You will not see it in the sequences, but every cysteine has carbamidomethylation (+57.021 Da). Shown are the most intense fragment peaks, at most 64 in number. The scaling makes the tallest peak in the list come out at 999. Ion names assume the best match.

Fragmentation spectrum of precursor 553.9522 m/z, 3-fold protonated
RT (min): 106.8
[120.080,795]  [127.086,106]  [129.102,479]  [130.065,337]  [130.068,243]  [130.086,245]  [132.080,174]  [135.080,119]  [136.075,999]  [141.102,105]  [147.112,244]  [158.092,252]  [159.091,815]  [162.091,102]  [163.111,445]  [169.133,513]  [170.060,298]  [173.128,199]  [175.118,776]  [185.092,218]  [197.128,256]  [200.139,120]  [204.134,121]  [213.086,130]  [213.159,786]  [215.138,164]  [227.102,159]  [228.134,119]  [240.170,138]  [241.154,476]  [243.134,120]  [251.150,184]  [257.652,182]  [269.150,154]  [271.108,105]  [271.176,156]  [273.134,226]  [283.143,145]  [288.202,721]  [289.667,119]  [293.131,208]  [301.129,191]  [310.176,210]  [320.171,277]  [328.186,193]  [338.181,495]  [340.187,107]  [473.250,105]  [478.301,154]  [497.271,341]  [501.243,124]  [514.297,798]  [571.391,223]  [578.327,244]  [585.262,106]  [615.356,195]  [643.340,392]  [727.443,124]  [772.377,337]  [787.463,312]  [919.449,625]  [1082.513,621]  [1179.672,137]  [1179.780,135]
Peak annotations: Imm-F (120.080), Imm-Y (136.075), y1-NH3 (158.092), y1 (175.118), a2 (213.159), internal EL-CO (215.138), internal EP (227.102), b2 (241.154), internal EL (243.134), internal LH (251.150), y4^2 (257.652), y2-NH3 (271.176), internal HY-CO (273.134), y2 (288.202), b5^2 (289.667), internal HY (301.129), b3-H2O (310.176), internal SLH-H2O (320.171), b3 (328.186), internal SLH (338.181), internal PEL (340.187), y4-NH3 (497.271), internal SLHY (501.243), y4 (514.297), b5 (578.327), y5 (643.340), y6 (772.377), y7 (919.449), y8 (1082.513)
Matches:
  (+26.02)-TLSLHYFEEPELR, probability 85%
  something unlisted, probability 15%
Modified residues: an acetaldehyde adduct on the N-terminus; Calculated mass: 1658.8304 Da; Error: +2.6 ppm; Bond coverage: 9 of 12; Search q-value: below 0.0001; Protein match: Cleavage and polyadenylation specificity factor subunit 1 (CPSF1, Q10570); Protein positions: 117-129; Protein's organism: Homo sapiens; Order not fixed by the main ion series: T1-L2, L4-H5, P10-E11

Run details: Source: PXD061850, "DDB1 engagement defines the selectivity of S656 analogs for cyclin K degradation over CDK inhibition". Sample organism: Homo sapiens. Conditions of this sample: strain: OCI-AML5; material: cells. The sample was digested using trypsin. Run on Q Exactive HF, fragmented with HCD.